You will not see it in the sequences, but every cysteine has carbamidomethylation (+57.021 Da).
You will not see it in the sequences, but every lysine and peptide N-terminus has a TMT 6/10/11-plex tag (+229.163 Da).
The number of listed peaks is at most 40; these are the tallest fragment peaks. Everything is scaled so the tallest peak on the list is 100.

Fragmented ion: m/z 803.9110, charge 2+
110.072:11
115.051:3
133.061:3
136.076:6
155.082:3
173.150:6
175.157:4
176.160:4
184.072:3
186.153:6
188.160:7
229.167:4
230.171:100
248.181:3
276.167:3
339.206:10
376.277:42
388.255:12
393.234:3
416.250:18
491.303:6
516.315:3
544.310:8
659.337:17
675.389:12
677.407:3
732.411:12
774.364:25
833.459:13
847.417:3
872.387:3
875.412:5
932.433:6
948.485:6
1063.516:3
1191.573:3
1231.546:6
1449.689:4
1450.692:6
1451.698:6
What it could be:
- WQN(+0.98)DTGPSDK | 99%
Chemical formula: C64[13C]8H109N15[15N]2O24 | Monoisotopic mass: 1605.8040 Da | Intensity explained: 76% | Backbone bonds with an ion: 8 of 9 | From protein: Inactive rhomboid protein 2 (Rhbdf2, Q80WQ6) | Order taken from the database: P7-S8
Explained peaks: 230.171: tag ion | 376.277: y1 | 774.364: b4 | 416.250: b1 | 659.337: b3 | 833.459: y6 | 388.255: a1 | 675.389: y4 | 732.411: y5 | 544.310: b2 | 948.485: y7 | 1231.546: b9 | 491.303: y2 | 932.433: b6 | 875.412: b5 | 1063.516: y8 | 516.315: a2 | 847.417: a5 | 155.082: int. GP | 1191.573: y9

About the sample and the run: organism=Mus musculus. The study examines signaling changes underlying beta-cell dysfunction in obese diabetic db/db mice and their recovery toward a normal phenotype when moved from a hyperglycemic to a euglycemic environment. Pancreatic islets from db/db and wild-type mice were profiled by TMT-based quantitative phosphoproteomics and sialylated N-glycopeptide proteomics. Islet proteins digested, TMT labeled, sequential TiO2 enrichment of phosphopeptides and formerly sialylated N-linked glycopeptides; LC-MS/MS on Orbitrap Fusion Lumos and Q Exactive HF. Sample details: strain: C57BL/6J; material: pancreatic islets.